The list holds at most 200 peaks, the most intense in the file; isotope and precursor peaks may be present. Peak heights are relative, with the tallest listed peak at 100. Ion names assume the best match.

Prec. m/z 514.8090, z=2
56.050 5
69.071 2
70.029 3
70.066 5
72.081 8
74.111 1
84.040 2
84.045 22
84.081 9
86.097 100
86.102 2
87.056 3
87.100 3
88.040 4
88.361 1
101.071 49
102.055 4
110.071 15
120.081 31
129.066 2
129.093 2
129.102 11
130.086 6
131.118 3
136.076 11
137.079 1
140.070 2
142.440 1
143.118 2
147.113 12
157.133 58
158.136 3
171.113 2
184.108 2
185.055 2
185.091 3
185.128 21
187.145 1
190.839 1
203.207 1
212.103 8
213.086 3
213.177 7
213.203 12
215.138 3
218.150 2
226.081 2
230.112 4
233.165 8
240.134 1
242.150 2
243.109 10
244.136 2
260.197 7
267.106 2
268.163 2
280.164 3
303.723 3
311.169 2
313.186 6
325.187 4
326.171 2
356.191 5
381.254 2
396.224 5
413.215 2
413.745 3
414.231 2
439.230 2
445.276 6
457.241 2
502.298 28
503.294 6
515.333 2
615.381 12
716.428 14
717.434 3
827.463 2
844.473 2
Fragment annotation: 147.11 [y1 +K], 260.20 [y2 +L], 445.28 [y4 +GQ], 502.30 [y5 +G], 615.38 [y6 +L], 716.43 [y7 +T], 185.13 [b2 +AL], 313.19 [b3 +Q], 414.23 [b4 +T], 129.10 [y1-H2O], 130.09 [y1-NH3], 827.46 [y8-NH3], 413.75 [y8-H2O++], 396.22 [b4-H2O], 157.13 [a2], 143.12 [int(LG-CO)], 171.11 [int(LG)], 187.15 [int(TL-CO)], 212.10 [int(QT-H2O)], 215.14 [int(TL)], 230.11 [int(QT)], 242.15 [int(LQ)], 243.11 [int(GGQ)], 356.19 [int(LGGQ)], 84.05 [Imm-Q-NH3], 84.08 [Imm-K-NH3], 86.10 [Imm-L/I], 101.07 [Imm-Q], 87.10 [Imm-L/I M+1], 158.14 [a2 M+1], 717.43 [y7 M+1]
Top hit: ALQTLGGQLK
ID confidence: near certain
Alternatives: none found
Molecular formula: C45H81N13O14
Theoretical neutral mass: 1027.6026 Da
Matched intensity: 69%
Precursor neutral mass: 1027.603 Da
Residues the ladder does not order: A1-L2, G7-Q8

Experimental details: The biological material was derived from Fructobacillus tropaeoli. Sample details: strain: CRL 2034; material: cell-free extract; medium: MRSf; time: 24 h growth; extract: size-exclusion chromatography selenium peak fraction, trypsin digest. The peptides come from proteins digested with trypsin. Recorded with HCD fragmentation (instrument: Q Exactive HF).